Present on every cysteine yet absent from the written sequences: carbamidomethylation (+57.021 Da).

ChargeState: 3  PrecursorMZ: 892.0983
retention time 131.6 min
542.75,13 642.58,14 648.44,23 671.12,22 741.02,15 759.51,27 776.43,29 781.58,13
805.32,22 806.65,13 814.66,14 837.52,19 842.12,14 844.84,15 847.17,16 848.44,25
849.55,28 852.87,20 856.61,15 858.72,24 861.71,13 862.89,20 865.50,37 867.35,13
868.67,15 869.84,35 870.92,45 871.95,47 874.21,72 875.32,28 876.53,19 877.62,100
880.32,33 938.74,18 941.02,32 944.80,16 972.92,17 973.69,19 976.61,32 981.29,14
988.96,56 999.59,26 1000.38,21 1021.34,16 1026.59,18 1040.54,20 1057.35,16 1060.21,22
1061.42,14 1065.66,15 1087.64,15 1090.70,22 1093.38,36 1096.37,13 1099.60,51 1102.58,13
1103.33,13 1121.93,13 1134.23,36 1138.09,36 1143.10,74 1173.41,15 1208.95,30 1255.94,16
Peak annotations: 648.44 = y6+; 776.43 = y7+; 976.61 = y9+; 1099.60 = y20++; 1143.10 = y21++; 1208.95 = y22++; 999.59 = b10+; 941.02 = b18-H2O++; 759.51 = b15-H2O++ or y7-NH3+
Ranking:
- [+43.0058]-GTGMSPLAQILHDNGYTVQGSDIEK, probability 30%
Neutral mass: 2673.273 Da

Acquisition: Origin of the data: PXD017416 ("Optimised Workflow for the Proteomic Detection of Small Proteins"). Source organism: Bacillus subtilis subsp. subtilis str. 168. Conditions of this sample: strain: 168 trp+; material: cells; extract: Lys-C digest; method: LTQ Orbitrap Elite, CID. MS/MS fragmentation: CID. The fragment scans are low resolution (about ±0.5 m/z).